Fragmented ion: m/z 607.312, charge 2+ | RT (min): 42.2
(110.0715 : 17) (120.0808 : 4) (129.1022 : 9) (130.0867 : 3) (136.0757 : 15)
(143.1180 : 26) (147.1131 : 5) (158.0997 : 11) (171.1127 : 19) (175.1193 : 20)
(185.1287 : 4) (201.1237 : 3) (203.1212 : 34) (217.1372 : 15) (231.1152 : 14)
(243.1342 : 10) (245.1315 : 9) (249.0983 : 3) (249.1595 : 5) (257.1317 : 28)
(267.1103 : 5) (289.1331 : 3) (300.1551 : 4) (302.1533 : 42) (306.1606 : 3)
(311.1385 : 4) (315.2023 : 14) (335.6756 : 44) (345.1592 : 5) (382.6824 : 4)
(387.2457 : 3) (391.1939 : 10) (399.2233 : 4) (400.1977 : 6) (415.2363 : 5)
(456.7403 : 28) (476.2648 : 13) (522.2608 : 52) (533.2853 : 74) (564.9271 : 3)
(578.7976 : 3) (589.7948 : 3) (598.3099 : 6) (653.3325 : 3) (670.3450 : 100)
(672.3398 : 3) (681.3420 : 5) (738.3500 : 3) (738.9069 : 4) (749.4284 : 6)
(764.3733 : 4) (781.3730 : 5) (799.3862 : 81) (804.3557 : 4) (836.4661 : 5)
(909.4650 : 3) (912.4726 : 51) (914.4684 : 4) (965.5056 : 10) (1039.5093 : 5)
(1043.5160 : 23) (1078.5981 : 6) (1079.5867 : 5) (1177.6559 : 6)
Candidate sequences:
#1 GLMLEHGGLMR (prob. 99%)
Protein's organism: Homo sapiens
Peaks accounted for:
ion	m/z
Imm-H	110.0715
a(2)	143.1180
b(2)	171.1127
y(1)	175.1193
int. LM-CO	217.1372
int. LE	243.1342
int. LM	245.1315
int. EH-H2O	249.0983
int. EH	267.1103
y(2)-NH3	289.1331
b(3)	302.1533
y(2)	306.1606
y(6) 2+	335.6756
a(4)	387.2457
y(7)-H2O 2+	391.1939
y(7) 2+	400.1977
b(4)	415.2363
y(8) 2+	456.7403
y(4)	476.2648
y(9) 2+	522.2608
y(5)	533.2853
y(10) 2+	578.7976
prec-H2O 2+	598.3099
y(6)	670.3450
b(6)	681.3420
b(7)	738.3500
y(7)-H2O	781.3730
y(7)	799.3862
y(8)	912.4726
b(10)	1039.5093
y(9)	1043.5160

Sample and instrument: The sample was prepared from Homo sapiens. The peptide ions were fragmented by HCD.